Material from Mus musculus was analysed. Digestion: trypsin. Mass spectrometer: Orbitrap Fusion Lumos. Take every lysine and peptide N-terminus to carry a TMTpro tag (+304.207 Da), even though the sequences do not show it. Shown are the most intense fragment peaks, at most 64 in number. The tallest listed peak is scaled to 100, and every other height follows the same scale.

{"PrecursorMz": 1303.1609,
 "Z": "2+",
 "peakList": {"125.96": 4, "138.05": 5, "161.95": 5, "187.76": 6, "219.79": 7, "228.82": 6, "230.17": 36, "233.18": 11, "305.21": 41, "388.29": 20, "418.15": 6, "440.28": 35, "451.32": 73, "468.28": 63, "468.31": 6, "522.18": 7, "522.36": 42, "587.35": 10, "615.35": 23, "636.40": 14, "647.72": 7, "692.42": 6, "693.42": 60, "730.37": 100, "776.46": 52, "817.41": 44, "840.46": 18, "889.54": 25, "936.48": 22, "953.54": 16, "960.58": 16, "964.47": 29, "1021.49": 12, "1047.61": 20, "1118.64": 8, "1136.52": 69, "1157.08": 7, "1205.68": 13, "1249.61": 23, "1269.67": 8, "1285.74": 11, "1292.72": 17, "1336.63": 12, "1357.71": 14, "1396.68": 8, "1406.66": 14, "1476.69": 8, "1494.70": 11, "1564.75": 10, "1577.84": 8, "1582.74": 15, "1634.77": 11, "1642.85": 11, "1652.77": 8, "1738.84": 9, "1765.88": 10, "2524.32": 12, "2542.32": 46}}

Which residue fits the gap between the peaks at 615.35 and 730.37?
They sit 115.02 apart, and that matches aspartate (D) (residue mass 115.03).

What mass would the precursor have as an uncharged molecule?
The value is 2604.307 Da, the product of (m/z − 1.00728) and 2.

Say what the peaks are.
451.32 y1, 522.36 y2, 636.40 y3, 693.42 y4, 840.46 y5, 953.54 y6, 468.28 b1, 615.35 b2, 730.37 b3, 817.41 b4, 964.47 b5, 1021.49 b6, 1136.52 b7, 1249.61 b8, 1336.63 b9, 1494.70 b11, 1652.77 b13, 1765.88 b14, 776.46 y5-CH4SO, 889.54 y6-CH4SO, 960.58 y7-CH4SO, 1047.61 y8-CH4SO, 1118.64 y9-CH4SO, 1205.68 y10-CH4SO, 1292.72 y11-CH4SO, 1577.84 y14-CH4SO, 1476.69 b11-H2O, 1634.77 b13-H2O, 440.28 a1, 587.35 a2, 936.48 a5, 305.21 tag ion

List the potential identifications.
#1 YFDSFGDLSSASAIM(ox)GNAK - 0.99

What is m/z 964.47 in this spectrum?
That's b5 at m/z 964.47, in other words the first 5 residues (YFDSF), charge 1+.